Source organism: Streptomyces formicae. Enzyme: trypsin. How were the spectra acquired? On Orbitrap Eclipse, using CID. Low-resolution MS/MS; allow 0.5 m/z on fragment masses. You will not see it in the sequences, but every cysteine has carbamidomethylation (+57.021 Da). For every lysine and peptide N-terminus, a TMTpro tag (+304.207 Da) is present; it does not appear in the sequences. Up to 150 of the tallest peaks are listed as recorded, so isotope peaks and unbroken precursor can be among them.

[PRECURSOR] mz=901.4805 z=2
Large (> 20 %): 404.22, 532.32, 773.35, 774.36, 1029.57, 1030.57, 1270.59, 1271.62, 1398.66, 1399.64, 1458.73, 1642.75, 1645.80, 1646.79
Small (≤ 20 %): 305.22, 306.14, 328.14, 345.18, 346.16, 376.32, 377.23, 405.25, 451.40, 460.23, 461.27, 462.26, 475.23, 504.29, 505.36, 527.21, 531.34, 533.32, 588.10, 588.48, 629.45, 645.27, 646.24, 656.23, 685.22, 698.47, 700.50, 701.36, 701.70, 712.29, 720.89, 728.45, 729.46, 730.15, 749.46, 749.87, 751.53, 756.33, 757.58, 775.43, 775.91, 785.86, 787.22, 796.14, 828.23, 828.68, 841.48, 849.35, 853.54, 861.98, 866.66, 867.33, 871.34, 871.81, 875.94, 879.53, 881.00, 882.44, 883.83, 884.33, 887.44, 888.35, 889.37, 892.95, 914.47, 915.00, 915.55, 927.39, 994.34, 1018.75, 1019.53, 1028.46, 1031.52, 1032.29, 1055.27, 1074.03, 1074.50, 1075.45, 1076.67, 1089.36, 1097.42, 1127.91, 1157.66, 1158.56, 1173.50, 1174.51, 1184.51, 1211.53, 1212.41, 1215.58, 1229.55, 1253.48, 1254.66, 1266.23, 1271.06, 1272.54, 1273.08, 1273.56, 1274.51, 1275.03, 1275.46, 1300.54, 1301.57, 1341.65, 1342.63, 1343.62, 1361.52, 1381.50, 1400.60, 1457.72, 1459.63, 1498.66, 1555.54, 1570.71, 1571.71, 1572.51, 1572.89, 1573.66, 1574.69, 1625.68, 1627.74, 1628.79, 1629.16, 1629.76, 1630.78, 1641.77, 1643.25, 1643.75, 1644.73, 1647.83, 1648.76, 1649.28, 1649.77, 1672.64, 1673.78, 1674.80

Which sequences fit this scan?
VGAPVWDGAGQDLGR (near certain)

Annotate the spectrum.
328.14: y(3)-NH3 | 345.18: y(3) | 376.32: a(1) | 404.22: b(1) | 405.25: b(1) isotope | 460.23: y(4) | 461.27: b(2) | 462.26: b(2) isotope | 504.29: a(3) | 532.32: b(3) | 533.32: b(3) isotope | 645.27: y(6) | 700.50: a(5) | 728.45: b(5) | 756.33: y(8)-NH3 | 773.35: y(8) | 871.34: y(9)-NH3 | 888.35: y(9) | 1029.57: b(7) | 1074.50: y(10) | 1270.59: y(12) | 1341.65: y(13) | 1342.63: b(11) | 1343.62: b(11) isotope | 1398.66: y(14) | 1457.72: b(12) | 1570.71: b(13) | 1627.74: b(14)